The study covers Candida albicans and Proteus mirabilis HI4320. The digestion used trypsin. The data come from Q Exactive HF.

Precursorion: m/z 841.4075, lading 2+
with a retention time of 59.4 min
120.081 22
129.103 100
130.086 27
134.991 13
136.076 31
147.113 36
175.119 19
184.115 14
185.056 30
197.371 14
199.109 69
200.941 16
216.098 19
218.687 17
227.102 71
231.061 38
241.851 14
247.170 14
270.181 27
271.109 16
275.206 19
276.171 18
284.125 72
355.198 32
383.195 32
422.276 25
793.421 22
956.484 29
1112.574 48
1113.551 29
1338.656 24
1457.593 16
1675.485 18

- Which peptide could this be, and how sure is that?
  DDLPEGVYNEQFKK
Certainty: very strong, 99%

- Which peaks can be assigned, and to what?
  - 120.081: F immonium
- 129.103: y(1)-18
- 130.086: y(1)-17
- 136.076: Y immonium
- 147.113: y(1)
- 231.061: b(2)
- 275.206: y(2)
- 284.125: int(PEG)
- 383.195: int(PEGV)
- 422.276: y(3)
- 793.421: y(6)
- 956.484: y(7)
- 1112.574: y(9)
- 1338.656: y(11)

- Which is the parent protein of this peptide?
  Lysine--tRNA ligase (lysS, B4F0M6, Proteus mirabilis), residues 101 to 114.

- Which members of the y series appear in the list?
  y1, y2, y3, y6, y7, y9 and y11.